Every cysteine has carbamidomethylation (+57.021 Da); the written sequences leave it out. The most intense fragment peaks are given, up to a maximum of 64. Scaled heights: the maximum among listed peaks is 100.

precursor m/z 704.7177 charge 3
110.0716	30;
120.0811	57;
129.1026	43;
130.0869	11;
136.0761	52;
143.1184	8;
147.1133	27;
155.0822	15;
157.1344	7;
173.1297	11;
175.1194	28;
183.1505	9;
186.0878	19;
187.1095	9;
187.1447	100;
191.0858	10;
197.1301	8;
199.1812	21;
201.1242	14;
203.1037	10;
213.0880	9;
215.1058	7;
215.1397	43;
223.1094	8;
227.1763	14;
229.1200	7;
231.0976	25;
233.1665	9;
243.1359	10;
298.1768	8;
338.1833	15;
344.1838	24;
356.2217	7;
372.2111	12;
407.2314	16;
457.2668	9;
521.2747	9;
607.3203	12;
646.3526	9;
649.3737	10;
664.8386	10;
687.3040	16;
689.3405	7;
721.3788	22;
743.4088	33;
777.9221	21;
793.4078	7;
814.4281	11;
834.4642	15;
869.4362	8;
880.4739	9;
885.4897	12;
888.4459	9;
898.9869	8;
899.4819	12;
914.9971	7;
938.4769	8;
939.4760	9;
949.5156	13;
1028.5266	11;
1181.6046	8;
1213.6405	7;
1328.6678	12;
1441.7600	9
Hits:
1. TLTELILDAQEHVKNPYK (99%)
Formula: C95H154N24O30; Calculated mass: 2111.1263 Da; Explained intensity: 62%; Bond coverage: 11 of 17; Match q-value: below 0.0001; Protein: Nucleolar transcription factor 1 (UBTF, P17480); Protein positions: 84-101; Species: Homo sapiens; Precursor neutral mass: 2111.131 Da; Residues whose order the peaks leave open: T1-L2, A9-V13, P16-Y17
Fragment annotation:
H immonium: 110.0716
y1-H2O: 129.1026
y1-NH3: 130.0869
Y immonium: 136.0761
y1: 147.1133
a2: 187.1447
b2-H2O: 197.1301
int(LI-CO): 199.1812
int(LD-CO): 201.1242
int(TE-CO): 203.1037
int(TE-H2O): 213.0880
b2: 215.1397
int(LI): 227.1763
int(LD): 229.1200
int(TE): 231.0976
int(EL): 243.1359
b3-H2O: 298.1768
int(LTE): 344.1838
int(ELI): 356.2217
y3: 407.2314
int(LTEL): 457.2668
y4: 521.2747
y10++: 607.3203
y5: 649.3737
y11++: 664.8386
y12++: 721.3788
y13++: 777.9221
y14++: 834.4642
y15++: 898.9869
y15++ M+1: 899.4819
y16++: 949.5156
y10: 1213.6405
y11: 1328.6678
y12: 1441.7600

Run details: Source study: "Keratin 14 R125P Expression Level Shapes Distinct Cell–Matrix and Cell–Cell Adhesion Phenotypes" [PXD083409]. Species of origin: Homo sapiens. Recorded for this sample: material: integrin adhesion complexes from keratinocytes; time: 72 h culture; extract: DTBP-crosslinked integrin adhesion complex isolation, in-gel trypsin digestion. Proteolysis was carried out with trypsin. MS instrument: Q Exactive HF.